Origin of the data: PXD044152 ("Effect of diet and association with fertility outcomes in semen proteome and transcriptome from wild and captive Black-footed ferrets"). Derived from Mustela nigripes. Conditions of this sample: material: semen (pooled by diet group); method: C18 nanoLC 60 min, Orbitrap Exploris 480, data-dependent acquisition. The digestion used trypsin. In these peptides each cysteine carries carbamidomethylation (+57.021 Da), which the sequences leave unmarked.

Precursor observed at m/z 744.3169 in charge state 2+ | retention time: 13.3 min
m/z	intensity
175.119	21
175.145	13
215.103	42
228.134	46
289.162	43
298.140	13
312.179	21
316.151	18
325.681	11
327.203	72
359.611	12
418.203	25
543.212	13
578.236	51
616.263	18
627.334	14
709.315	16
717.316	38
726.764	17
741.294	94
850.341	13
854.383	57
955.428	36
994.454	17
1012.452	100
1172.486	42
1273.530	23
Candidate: VDTCGTLYCEGGR
Conf.: 99%
Modifications: only the fixed ones
Formula: C59H94N18O23S2
Calculated monoisotopic mass: 1486.6181 Da
Mass error: +0.8 ppm
Bonds covered: 10 of 12
Marked peaks:
175.119  y1
215.103  b2
289.162  y3
298.140  b3-18
316.151  b3
418.203  y4
578.236  y5
741.294  y6
854.383  y7
955.428  y8
994.454  y9-18
1012.452  y9
1172.486  y10
1273.530  y11